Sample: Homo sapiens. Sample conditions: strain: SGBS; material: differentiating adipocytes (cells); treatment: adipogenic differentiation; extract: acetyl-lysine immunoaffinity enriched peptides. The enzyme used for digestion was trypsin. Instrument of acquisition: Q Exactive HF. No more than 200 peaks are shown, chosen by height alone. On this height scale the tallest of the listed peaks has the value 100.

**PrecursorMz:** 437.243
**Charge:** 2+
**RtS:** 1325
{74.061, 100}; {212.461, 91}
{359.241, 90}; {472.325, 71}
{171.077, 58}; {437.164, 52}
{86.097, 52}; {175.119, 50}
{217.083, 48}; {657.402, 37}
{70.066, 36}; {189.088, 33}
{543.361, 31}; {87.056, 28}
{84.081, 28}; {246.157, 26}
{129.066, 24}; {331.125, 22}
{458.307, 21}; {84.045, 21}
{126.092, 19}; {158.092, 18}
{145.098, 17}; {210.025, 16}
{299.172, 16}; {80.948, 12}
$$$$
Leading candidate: TDNALIAR
Assignment confidence: 99%
Monoisotopic mass: 872.4716 Da | Intensity explained: 61% | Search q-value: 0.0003 | Species: Homo sapiens
Assignments: 74.061 = a1 | 86.097 = imm L/I | 87.056 = imm N | 158.092 = y1-NH3 | 175.119 = y1 | 189.088 = a2 | 217.083 = b2 | 246.157 = y2 | 299.172 = NAL internal | 331.125 = b3 | 359.241 = y3 | 472.325 = y4 | 543.361 = y5 | 657.402 = y6